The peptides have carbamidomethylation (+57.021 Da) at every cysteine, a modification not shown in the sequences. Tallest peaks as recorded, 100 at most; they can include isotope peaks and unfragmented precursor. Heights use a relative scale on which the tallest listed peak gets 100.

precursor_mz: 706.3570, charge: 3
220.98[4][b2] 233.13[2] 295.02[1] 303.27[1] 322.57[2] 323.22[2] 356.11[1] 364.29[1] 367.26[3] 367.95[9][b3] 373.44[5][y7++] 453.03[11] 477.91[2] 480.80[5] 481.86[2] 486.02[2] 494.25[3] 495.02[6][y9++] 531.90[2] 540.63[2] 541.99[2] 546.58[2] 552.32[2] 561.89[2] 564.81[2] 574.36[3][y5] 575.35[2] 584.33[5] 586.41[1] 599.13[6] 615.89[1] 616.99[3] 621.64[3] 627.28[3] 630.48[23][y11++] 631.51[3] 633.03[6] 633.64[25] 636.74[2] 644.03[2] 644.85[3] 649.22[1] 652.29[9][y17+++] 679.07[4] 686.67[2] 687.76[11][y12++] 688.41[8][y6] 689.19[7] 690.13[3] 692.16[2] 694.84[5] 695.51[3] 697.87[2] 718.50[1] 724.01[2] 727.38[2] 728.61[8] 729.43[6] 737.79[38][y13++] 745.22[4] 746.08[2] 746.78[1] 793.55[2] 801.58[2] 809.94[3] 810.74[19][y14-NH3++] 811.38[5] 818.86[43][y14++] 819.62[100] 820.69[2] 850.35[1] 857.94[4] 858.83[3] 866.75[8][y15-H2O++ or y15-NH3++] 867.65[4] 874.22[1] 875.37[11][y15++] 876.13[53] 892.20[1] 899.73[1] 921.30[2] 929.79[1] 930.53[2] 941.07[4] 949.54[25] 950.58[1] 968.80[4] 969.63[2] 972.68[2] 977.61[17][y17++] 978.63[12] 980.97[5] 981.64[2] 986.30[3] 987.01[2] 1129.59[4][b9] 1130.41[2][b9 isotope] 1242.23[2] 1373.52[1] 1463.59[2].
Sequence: YGFIYVDRDNEGNGTLKR, probability 0.99
Formula: C93H141N27O30; Calculated mass: 2116.0338 Da; Error: +7.3 ppm; Matched intensity: 34%; Cleavages seen: 11 of 17; From protein: 6-phospho-beta-glucosidase (C8U37_104112, A0A2T5INR2); Protein's organism: Trichococcus patagoniensis; Observed mass: 2116.049 Da; Residues the ladder does not order: R8-D9, N10-E11, G14-R18

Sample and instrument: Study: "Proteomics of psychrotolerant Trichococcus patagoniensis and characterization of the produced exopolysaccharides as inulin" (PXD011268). The sample was taken from Trichococcus patagoniensis. Conditions of this sample: strain: DSM 18806T; material: cells; treatment: growth at 30 °C; extract: French press lysate, in-gel tryptic digest; fraction: gel slice b. The peptides come from proteins digested with trypsin. Acquisition details: instrument LTQ Orbitrap, fragmentation CID. Fragment masses are of low resolution, good to about 0.5 m/z.